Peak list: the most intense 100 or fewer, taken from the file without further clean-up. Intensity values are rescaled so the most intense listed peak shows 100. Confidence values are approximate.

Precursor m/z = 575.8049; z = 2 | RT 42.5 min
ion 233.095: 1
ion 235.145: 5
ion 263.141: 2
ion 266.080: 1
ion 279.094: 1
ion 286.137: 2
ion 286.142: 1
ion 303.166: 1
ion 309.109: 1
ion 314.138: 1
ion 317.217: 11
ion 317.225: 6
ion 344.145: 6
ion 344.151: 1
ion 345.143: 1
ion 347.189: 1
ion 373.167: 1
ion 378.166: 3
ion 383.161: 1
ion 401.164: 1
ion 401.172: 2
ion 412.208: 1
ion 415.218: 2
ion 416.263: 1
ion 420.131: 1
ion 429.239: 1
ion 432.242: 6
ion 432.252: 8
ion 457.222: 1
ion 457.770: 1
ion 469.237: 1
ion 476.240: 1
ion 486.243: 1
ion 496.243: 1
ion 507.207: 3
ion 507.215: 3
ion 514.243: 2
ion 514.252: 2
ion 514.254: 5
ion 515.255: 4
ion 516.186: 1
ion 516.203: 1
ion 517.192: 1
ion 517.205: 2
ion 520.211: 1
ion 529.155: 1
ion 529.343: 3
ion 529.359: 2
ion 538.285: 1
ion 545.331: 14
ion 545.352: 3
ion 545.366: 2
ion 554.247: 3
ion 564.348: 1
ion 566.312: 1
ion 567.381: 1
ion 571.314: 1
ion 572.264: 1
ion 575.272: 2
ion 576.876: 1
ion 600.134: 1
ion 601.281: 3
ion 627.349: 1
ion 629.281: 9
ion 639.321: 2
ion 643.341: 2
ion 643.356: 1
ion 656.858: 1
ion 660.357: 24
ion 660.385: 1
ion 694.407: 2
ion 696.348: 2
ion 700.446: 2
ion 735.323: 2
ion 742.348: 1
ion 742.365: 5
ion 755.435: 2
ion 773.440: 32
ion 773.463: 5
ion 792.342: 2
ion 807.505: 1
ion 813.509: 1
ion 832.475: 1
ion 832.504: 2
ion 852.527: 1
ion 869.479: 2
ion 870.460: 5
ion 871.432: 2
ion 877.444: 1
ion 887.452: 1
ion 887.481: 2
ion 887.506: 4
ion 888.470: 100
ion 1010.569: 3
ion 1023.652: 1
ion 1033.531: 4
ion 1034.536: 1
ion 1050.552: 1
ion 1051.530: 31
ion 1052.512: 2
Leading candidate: VYN(deam)LDIN(deam)GLK (very strong, 99%)
Chemical formula: C52H83N11O18; Precursor mass error: +3.0 ppm; Cleavages seen: 7 of 9; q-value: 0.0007; Precursor neutral mass: 1149.595 Da; Order taken from the database: G8-K10
Assigned peaks: 235.145 (a2), 263.141 (b2), 286.142 (internal IN(deam)G), 317.217 (y3), 344.145 (internal N(deam)LD), 378.166 (b3), 401.164 (internal DIN(deam)G), 415.218 (y4-NH3), 432.242 (y4), 507.207 (internal YN(deam)LD), 545.331 (y5), 643.341 (y6-NH3), 660.357 (y6), 755.435 (y7-H2O), 773.440 (y7), 870.460 (y8-H2O), 871.432 (y8-NH3), 888.470 (y8), 1033.531 (y9-H2O), 1034.536 (y9-H2O isotope), 1051.530 (y9)

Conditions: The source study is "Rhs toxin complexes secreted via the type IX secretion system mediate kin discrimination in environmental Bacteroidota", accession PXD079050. The sample comes from Chryseobacterium nematophagum. The sample: material: culture supernatant (secreted proteins); genotype: wild type; time: overnight culture; extract: TCA precipitation. For digestion, trypsin was used. The instrument used was timsTOF HT.